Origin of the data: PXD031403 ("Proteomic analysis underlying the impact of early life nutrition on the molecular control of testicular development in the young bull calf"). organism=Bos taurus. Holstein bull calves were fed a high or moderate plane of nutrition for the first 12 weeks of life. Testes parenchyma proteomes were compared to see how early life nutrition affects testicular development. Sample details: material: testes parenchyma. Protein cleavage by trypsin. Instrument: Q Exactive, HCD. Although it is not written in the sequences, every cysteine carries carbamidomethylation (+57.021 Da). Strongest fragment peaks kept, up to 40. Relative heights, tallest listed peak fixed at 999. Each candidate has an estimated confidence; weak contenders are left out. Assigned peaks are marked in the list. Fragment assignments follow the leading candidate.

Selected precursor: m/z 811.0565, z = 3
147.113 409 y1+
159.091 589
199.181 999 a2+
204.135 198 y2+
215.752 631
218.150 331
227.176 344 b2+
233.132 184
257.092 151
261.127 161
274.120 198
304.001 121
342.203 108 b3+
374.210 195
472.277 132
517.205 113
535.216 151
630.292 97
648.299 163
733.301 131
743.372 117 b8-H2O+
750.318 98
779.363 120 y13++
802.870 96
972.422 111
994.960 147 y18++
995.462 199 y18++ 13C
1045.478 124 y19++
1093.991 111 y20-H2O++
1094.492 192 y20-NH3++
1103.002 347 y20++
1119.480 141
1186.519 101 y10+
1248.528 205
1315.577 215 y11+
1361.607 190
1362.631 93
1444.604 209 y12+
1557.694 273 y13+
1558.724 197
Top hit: IIDTGGGFILEEEEEEEHTVGK (0.90)
Modified residues: none; Monoisotopic mass: 2430.1438 Da; Precursor error: +1.6 ppm; Bonds covered: 9 of 21; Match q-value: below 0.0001; Residues the ladder does not order: G5-I9, E13-V20